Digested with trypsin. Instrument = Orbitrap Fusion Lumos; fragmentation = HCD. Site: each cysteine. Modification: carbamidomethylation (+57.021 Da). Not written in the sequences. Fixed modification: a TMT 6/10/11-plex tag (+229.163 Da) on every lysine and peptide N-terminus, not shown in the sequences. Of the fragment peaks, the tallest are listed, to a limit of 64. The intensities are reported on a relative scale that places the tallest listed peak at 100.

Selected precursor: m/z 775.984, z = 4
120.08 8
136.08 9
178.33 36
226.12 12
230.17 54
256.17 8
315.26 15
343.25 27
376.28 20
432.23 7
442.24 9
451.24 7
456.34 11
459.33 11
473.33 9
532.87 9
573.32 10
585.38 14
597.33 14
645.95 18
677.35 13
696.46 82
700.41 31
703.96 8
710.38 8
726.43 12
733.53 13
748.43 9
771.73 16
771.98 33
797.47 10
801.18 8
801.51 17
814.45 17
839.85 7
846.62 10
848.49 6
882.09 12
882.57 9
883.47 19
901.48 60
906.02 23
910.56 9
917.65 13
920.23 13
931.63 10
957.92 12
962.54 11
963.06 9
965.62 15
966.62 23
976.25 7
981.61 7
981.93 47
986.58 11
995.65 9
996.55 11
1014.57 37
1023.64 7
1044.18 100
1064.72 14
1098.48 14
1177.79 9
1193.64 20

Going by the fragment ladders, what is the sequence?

A precursor at m/z 775.984 with charge 4+ means a neutral mass of 3099.907 Da.

The y ladder begins at 19.018 (water plus a proton) and is read from the C-terminus:
y1 376.28: +357.26 = K(+229.16)
y2 733.53: +357.25 = K(+229.16)
y3 846.62: +113.09 = L/I
y4 917.65: +71.03 = A
y5 1064.72: +147.07 = F
y6 1177.79: +113.07 = L/I
Delta (MH+ - last y): 1923.12 = a gap that this step does not resolve

From a start of one proton (1.007), the b ions read from the N-terminal end:
b1 343.25: +342.24 = L/I with the terminal +229.16
b2 456.34: +113.09 = L/I
b3 585.38: +129.04 = E
b4 700.41: +115.03 = D
b5 814.45: +114.04 = N
b6 901.48: +87.03 = S
b7 1014.57: +113.09 = L/I

Across the two ladders, b 1014.57 to the complement of y 1177.79: 909.56 = a gap that this step does not resolve

Reading, N- to C-terminus: LLEDNSL(909.56 Da)LFALKK (unresolved stretches are given as masses). I and L are not distinguished.

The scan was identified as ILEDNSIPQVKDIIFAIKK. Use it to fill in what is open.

909.56 = PQVK(+229.16)DI (calculated 909.549)
Its calculated mass is 3099.908 Da, and the precursor gives 3099.907.

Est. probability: 99%
What each peak is: 120.08 [imm F], 226.12 [internal-PQ], 230.17 [intact tag], 315.26 [a1], 343.25 [b1], 376.28 [y1], 456.34 [b2], 459.33 [y4 2+], 532.87 [y5 2+], 585.38 [b3], 645.95 [y7 2+], 696.46 [y12 3+], 700.41 [b4], 733.53 [y2], 771.73 [precursor-NH3 4+], 771.98 [precursor-NH3 4+ isotope], 797.47 [internal-PQVKD], 801.18 [y15 3+], 801.51 [y15 3+ isotope], 814.45 [b5], 846.62 [y3], 882.09 [y9 2+], 883.47 [b6-H2O], 901.48 [b6], 906.02 [b12 2+], 917.65 [y4], 920.23 [y18 3+], 931.63 [y10 2+], 986.58 [a7], 995.65 [y11 2+], 996.55 [b7-H2O], 1014.57 [b7], 1044.18 [y12 2+], 1064.72 [y5], 1177.79 [y6]